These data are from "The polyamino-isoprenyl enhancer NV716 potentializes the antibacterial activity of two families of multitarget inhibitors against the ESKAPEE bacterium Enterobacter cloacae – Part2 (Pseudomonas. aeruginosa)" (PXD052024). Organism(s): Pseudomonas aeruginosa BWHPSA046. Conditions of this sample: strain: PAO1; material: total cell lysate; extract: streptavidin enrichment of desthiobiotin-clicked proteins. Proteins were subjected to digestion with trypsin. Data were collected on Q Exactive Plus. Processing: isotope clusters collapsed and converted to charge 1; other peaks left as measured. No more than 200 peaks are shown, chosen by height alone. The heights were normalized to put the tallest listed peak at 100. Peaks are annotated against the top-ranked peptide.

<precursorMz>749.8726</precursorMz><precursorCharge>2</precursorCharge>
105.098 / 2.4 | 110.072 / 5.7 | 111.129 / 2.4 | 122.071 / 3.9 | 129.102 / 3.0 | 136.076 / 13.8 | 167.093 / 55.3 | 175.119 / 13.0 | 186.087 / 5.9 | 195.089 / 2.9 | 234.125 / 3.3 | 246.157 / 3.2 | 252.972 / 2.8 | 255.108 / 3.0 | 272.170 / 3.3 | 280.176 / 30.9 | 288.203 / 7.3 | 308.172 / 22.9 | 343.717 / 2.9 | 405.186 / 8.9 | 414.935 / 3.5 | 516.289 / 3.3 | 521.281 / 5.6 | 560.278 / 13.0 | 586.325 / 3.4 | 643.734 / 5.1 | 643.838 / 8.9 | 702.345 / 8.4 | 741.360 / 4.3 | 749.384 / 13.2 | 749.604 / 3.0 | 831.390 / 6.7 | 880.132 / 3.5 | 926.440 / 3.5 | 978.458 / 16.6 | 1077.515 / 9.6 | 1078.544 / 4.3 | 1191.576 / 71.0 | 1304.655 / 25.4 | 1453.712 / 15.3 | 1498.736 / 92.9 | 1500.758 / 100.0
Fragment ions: 175.12 = y1 | 516.29 = y4 | 702.35 = y6 | 831.39 = y7 | 978.46 = y8 | 1077.52 = y9 | 1191.58 = y10 | 1304.66 = y11 | 308.17 = b2 | 521.28 = b4 | 643.84 = y11-H2O++ | 405.19 = b3-NH3 | 167.09 = a1 | 280.18 = a2 | 741.36 = p-NH3++ | 1498.74 = p | 110.07 = imm. H
Peptide: H[Carbamidomethyl]LNVFEGEQVNR
Chance of being right: 75%
Also possible: [Carbamidomethyl]-HLNVFEGEQVNR 15%
Positional isomers that this scan does not fully resolve.
Species: Pseudomonas aeruginosa